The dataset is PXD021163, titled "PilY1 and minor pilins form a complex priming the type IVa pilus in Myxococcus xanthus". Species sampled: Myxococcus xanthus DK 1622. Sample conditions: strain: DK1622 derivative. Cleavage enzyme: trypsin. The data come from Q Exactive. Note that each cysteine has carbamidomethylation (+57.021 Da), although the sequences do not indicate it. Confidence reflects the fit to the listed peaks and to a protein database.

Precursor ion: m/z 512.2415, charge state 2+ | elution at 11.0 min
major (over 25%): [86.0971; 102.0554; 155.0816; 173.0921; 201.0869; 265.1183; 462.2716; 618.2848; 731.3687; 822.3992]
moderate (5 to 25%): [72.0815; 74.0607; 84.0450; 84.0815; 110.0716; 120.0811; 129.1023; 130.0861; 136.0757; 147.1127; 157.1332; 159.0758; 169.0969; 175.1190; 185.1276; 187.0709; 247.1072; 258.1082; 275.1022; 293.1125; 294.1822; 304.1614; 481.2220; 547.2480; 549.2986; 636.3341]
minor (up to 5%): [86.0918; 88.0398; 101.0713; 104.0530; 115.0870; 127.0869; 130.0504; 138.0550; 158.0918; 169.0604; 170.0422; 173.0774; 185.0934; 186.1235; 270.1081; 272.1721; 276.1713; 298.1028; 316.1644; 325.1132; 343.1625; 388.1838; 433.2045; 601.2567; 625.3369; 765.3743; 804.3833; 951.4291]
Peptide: EYLANEER (prob. 99%)
Theoretical neutral mass: 1022.4669 Da | Matched intensity: 41% | Bond coverage: 6 of 7 | From protein: DUF507 domain-containing protein (MXAN_2634, Q1D920) | Location: 45-52 | Taxon: Myxococcus xanthus | Precursor neutral mass: 1022.468 Da | Order not fixed by the main ion series: E1-Y2
Identified fragments:
175.1190,y(1) +R
304.1614,y(2) +E
433.2045,y(3) +E
547.2480,y(4) +N
618.2848,y(5) +A
731.3687,y(6) +L
293.1125,b(2) +EY
158.0918,y(1)-17
601.2567,y(5)-17
275.1022,b(2)-18
388.1838,b(3)-18
102.0554,a(1)
265.1183,a(2)
84.0450,immonium E-18
86.0971,immonium L/I
136.0757,immonium Y